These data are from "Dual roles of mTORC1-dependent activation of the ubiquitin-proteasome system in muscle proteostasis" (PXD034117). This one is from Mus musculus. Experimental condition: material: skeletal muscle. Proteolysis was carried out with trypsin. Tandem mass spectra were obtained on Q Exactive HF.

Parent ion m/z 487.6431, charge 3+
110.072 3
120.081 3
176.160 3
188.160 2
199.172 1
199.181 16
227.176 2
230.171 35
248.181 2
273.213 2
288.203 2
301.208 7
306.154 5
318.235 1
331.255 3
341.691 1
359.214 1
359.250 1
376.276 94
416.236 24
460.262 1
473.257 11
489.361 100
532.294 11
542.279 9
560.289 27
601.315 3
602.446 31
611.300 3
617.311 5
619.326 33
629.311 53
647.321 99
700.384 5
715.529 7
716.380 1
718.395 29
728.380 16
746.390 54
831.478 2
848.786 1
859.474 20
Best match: (tmt)-ADGSSVLIIK(tmt)
How sure: 99%
Runners-up: -
Modified residues: a TMT 6/10/11-plex tag on the N-terminus and a TMT 6/10/11-plex tag on K10
Calculated monoisotopic mass: 1459.9016 Da
Mass error: +4.0 ppm
Intensity explained: 94%
Cleavages seen: 9 of 9
Protein: Titin (Ttn, A2ASS6)
Protein's organism: Mus musculus
Fragment matches: y2 at 489.361, b5 at 647.321, y1 at 376.276, b6 at 746.390, b5-H2O at 629.311, whole tag at 230.171, a5 at 619.326, y3 at 602.446, a6 at 718.395, b4 at 560.289, b2 at 416.236, b7 at 859.474, b6-H2O at 728.380, internal-LI-CO at 199.181, b3 at 473.257, a4 at 532.294, b4-H2O at 542.279, y4 at 715.529, b1 at 301.208, a7 at 831.478, a1 at 273.213, internal-LI at 227.176, y1-NH3 at 359.250